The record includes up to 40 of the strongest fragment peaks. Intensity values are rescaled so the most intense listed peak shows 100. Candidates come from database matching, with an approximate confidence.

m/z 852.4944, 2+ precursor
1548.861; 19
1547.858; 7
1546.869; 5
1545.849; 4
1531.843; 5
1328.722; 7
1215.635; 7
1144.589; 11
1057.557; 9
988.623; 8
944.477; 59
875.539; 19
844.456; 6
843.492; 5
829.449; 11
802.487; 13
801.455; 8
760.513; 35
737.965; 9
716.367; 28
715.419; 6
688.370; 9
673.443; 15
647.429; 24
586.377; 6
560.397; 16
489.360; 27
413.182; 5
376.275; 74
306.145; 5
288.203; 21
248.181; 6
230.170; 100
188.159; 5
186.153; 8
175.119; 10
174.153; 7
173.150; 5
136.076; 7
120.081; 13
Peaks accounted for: y(1) +K(+229.16) 376.275, y(2) +I 489.360, y(3) +A 560.397, y(4) +S 647.429, y(5) +L 760.513, y(6) +D 875.539, y(7) +I 988.623, b(3) +(+229.16)-EEK(+100.02) 716.367, b(4) +I 829.449, b(5) +D 944.477, b(6) +L 1057.557, b(7) +S 1144.589, b(8) +A 1215.635, b(9) +I 1328.722, a(3) 688.370, a(4) 801.455, precursor-18^2+ 843.492, tag ion 230.170
Candidate sequences:
  (+229.16)-EEK(+100.02)IDLSAIK(+229.16) (0.90)
Modified residues: a TMT 6/10/11-plex tag on the N-terminus, succinylation on K3 and a TMT 6/10/11-plex tag on K10
Mass error: -0.9 ppm
Intensity explained: 71%
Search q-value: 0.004
Source protein: Myosin light chain 1/3, skeletal muscle isoform (Myl1, P05977)
Organism: Mus musculus
Neutral mass: 1702.974 Da

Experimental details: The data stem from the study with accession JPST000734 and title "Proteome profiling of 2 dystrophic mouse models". The sample comes from Mus musculus. Sample details: strain: C57BL/6 background; material: tibialis anterior muscle; health: mixed: healthy and Duchenne muscular dystrophy models; time: 16 weeks of age; multiplexed genotypes: wild type, mdx, mdx52 (3 mice each); fraction: IEF fraction 14. Digestion was done with trypsin. The measurements used Q Exactive as the mass spectrometer and HCD for fragmentation.